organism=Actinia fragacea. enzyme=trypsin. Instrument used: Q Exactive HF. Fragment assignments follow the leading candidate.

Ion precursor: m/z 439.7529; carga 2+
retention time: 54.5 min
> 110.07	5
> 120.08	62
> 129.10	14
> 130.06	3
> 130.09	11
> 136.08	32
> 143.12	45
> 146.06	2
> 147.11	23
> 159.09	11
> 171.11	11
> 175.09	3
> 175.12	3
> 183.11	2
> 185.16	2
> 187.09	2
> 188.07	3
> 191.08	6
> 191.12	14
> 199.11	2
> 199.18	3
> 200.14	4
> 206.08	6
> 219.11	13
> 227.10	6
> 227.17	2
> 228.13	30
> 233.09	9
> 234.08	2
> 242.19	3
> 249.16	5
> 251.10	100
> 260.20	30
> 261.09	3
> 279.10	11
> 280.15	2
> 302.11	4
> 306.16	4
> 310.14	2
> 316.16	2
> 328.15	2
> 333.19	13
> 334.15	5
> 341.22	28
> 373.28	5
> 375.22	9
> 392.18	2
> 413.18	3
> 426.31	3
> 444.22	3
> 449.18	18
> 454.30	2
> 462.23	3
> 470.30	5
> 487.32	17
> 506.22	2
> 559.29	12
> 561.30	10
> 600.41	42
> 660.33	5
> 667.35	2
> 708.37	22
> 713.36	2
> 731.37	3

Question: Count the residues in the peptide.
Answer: Length: 7 residues.

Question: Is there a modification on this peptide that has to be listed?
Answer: No, none.

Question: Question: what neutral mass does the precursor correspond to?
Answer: 877.491 Da, found by subtracting 1.00728 from the m/z and multiplying the difference by 2.

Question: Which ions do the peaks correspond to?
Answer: 147.11 y1; 260.20 y2; 373.28 y3; 487.32 y4; 600.41 y5; 279.10 b2; 392.18 b3; 506.22 b4; 129.10 y1-H2O; 130.09 y1-NH3; 242.19 y2-H2O; 470.30 y4-NH3; 261.09 b2-H2O; 251.10 a2; 341.22 int LNL; 454.30 int LNLI; 136.08 imm Y

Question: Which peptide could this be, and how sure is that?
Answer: DYLNLIK
Posterior probability: 99%